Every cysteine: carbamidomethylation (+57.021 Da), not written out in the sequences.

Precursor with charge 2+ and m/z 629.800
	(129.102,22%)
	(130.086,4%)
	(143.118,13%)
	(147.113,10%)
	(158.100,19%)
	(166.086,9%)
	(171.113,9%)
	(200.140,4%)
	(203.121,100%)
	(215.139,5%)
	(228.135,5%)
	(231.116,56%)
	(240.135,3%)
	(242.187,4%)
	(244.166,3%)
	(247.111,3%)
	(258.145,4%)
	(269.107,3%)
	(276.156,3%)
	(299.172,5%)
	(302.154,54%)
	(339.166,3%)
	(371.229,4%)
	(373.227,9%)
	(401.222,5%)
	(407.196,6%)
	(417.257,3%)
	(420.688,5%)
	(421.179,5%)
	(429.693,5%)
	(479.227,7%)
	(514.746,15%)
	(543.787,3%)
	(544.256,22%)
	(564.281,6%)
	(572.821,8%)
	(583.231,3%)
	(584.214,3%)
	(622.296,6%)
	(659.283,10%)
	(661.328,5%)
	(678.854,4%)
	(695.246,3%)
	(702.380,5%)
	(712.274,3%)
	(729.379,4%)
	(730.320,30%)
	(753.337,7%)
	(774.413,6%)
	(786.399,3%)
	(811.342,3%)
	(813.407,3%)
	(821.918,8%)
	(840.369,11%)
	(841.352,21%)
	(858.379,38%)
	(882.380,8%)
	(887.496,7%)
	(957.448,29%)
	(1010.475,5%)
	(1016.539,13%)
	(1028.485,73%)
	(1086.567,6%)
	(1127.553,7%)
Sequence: MVAVQADHMEK (prob. 99%)
PTMs: none | Bond coverage: 10 of 10 | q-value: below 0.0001 | From protein: Periplasmic protein (SMUL_0737, A0AA86AJU7) | Protein positions: 125-135 | Residues whose order the peaks leave open: none
Identified fragments:
	(129.102,22%) [y1-H2O]
	(130.086,4%) [y1-NH3]
	(143.118,13%) [internal VA-CO]
	(147.113,10%) [y1]
	(158.100,19%) [?]
	(166.086,9%) [?]
	(171.113,9%) [internal VA]
	(200.140,4%) [internal VQ-CO]
	(203.121,100%) [a2]
	(215.139,5%) [?]
	(228.135,5%) [internal VQ]
	(231.116,56%) [b2]
	(240.135,3%) [?]
	(242.187,4%) [?]
	(244.166,3%) [?]
	(247.111,3%) [?]
	(258.145,4%) [y2-H2O]
	(269.107,3%) [internal HM]
	(276.156,3%) [y2]
	(299.172,5%) [internal AVQ]
	(302.154,54%) [b3]
	(339.166,3%) [?]
	(371.229,4%) [?]
	(373.227,9%) [a4]
	(401.222,5%) [b4]
	(407.196,6%) [y3]
	(417.257,3%) [?]
	(420.688,5%) [y7-H2O(2+)]
	(421.179,5%) [y7-NH3(2+)]
	(429.693,5%) [y7(2+)]
	(479.227,7%) [y8(2+)]
	(514.746,15%) [y9(2+)]
	(543.787,3%) [?]
	(544.256,22%) [y4]
	(564.281,6%) [y10(2+)]
	(572.821,8%) [?]
	(583.231,3%) [?]
	(584.214,3%) [?]
	(622.296,6%) [?]
	(659.283,10%) [y5]
	(661.328,5%) [?]
	(678.854,4%) [?]
	(695.246,3%) [?]
	(702.380,5%) [?]
	(712.274,3%) [?]
	(729.379,4%) [?]
	(730.320,30%) [y6]
	(753.337,7%) [?]
	(774.413,6%) [?]
	(786.399,3%) [?]
	(811.342,3%) [?]
	(813.407,3%) [?]
	(821.918,8%) [?]
	(840.369,11%) [y7-H2O]
	(841.352,21%) [y7-NH3]
	(858.379,38%) [y7]
	(882.380,8%) [?]
	(887.496,7%) [?]
	(957.448,29%) [y8]
	(1010.475,5%) [y9-H2O]
	(1016.539,13%) [?]
	(1028.485,73%) [y9]
	(1086.567,6%) [?]
	(1127.553,7%) [y10]

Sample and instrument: Species in the dataset: Sulfurospirillum multivorans and Sulfurospirillum cavolei NBRC 109482. Sample details: material: cells; extract: crude extract, short SDS gel cleanup. The sample was digested using trypsin. Setup: Orbitrap Fusion, HCD.